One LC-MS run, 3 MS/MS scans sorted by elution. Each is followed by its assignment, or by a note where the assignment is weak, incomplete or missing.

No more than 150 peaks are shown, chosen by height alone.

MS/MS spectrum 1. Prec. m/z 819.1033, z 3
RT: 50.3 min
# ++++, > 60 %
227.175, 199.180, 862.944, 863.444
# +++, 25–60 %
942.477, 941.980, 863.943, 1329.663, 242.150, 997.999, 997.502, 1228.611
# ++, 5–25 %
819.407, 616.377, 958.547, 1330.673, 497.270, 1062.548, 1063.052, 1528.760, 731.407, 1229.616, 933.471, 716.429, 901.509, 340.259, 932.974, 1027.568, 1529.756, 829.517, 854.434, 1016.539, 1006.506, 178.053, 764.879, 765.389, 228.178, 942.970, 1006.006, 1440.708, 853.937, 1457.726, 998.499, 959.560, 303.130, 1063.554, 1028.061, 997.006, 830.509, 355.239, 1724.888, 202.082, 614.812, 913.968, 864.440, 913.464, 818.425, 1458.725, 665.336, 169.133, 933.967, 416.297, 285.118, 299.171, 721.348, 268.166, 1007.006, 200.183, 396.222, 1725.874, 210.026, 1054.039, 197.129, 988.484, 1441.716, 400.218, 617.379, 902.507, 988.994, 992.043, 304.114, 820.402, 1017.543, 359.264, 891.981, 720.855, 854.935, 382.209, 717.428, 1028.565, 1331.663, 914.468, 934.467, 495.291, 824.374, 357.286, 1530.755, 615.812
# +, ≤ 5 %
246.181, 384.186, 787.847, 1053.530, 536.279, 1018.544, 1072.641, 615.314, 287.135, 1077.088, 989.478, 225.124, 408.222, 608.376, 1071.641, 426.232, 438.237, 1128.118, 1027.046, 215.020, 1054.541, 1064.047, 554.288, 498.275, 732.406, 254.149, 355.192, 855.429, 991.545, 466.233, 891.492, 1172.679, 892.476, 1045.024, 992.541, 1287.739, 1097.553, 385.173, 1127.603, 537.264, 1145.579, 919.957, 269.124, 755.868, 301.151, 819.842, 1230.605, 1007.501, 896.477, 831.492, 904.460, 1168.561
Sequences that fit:
  SNTVASLHTEKN[Deamidated]TLELSNGVIVK (80%)
Precursor neutral mass: 2454.288 Da
Ions assigned: y2 +VK at 246.18, y3 +I at 359.26, y7 at 716.43, y8 +L at 829.52, y9 +E at 958.55, y10 +L at 1071.64, y11 +T at 1172.68, y12 +N[Deamidated] at 1287.74, y16^2 at 891.98, y18^2 +SL at 992.04, y19^2 +A at 1027.57, y20^2 +V at 1077.09, y21^2 +T at 1127.60, b2 +SN at 202.08, b3 +T at 303.13, b3-18 at 285.12, b4-18 at 384.19, b4-17 at 385.17, y7 13C at 717.43, y16^2 13C at 892.48, y18^2 13C at 992.54, y10 13C at 1072.64

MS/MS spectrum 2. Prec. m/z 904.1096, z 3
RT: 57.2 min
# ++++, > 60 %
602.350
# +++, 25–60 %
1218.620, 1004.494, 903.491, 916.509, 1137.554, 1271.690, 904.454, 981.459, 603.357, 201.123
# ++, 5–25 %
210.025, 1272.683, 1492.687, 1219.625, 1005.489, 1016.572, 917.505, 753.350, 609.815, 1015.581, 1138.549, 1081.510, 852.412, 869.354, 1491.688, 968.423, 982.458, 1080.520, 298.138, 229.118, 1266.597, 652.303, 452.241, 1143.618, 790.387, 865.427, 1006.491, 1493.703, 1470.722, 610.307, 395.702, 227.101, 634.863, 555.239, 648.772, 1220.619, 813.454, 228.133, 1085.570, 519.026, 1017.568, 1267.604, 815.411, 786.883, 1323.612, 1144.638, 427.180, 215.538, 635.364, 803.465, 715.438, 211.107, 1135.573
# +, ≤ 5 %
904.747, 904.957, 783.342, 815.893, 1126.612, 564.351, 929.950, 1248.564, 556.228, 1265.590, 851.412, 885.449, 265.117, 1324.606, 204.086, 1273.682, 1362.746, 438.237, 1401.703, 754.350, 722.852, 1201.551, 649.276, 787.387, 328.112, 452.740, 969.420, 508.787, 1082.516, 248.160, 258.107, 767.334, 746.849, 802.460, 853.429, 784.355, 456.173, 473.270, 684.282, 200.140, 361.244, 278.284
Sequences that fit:
  HRQ[Deamidated]GPVNLLSDPEQ[Deamidated]GVEVTGQYER (45%)
  HRQGPVN[Deamidated]LLSDPEQ[Deamidated]GVEVTGQYER (35%)
Localization is not certain.
Precursor neutral mass: 2709.307 Da
Ions assigned, assuming the first: y5 at 652.30, y6 +T at 753.35, y7 +V at 852.41, y8 +E at 981.46, y9 +V at 1080.52, y10 +G at 1137.55, y11 +Q[Deamidated] at 1266.60, y13 +PE at 1492.69, y13^2 at 746.85, b7 at 790.39, b7^2 at 395.70, b8^2 +L at 452.24, b9 +L at 1016.57, b9^2 at 508.79, b11 +SD at 1218.62, b11^2 at 609.82, b13^2 +PE at 722.85, b15^2 +Q[Deamidated]G at 815.89, b16^2 +V at 865.43, b17^2 +E at 929.95, y11-18 at 1248.56, b10-18 at 1085.57, b8^2 13C at 452.74, y6 13C at 754.35, y8 13C at 982.46, b9 13C at 1017.57, y10 13C at 1138.55, b11 13C at 1219.63, b11 13C2 at 1220.62, y11 13C at 1267.60, y13 13C at 1493.70

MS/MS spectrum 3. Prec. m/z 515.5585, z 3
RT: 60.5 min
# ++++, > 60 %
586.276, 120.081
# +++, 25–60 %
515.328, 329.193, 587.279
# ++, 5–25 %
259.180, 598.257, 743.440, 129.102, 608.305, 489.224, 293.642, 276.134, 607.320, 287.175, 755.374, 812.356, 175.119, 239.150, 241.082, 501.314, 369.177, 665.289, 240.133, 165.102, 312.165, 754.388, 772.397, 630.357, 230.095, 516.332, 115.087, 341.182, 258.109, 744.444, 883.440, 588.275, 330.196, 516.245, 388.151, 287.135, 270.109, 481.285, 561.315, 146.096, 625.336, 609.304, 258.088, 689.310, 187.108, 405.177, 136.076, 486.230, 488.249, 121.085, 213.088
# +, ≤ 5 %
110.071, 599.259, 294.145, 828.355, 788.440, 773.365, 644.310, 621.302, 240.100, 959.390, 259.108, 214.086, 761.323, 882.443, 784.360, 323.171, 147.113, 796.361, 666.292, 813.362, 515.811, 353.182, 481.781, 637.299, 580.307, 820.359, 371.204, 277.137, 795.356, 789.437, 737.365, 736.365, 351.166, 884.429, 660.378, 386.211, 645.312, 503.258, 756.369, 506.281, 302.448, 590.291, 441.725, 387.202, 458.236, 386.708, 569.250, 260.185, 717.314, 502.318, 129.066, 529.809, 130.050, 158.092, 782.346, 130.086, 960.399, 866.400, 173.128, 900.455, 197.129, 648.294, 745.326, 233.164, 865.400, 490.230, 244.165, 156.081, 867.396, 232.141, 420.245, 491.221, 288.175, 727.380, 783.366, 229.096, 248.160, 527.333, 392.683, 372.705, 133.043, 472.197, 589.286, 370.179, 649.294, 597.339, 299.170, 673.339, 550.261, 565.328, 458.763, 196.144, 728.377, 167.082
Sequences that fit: none found
Precursor neutral mass: 1543.654 Da

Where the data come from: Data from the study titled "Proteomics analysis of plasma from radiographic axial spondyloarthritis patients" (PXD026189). The sample was taken from Homo sapiens. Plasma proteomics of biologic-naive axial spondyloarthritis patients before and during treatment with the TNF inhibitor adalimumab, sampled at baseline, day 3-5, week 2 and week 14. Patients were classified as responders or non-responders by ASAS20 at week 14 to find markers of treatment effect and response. Conditions of this sample: material: depleted plasma; treatment: adalimumab; clinical group: axial spondyloarthritis, non-responder. Digestion: trypsin. Instrument | Q Exactive HF.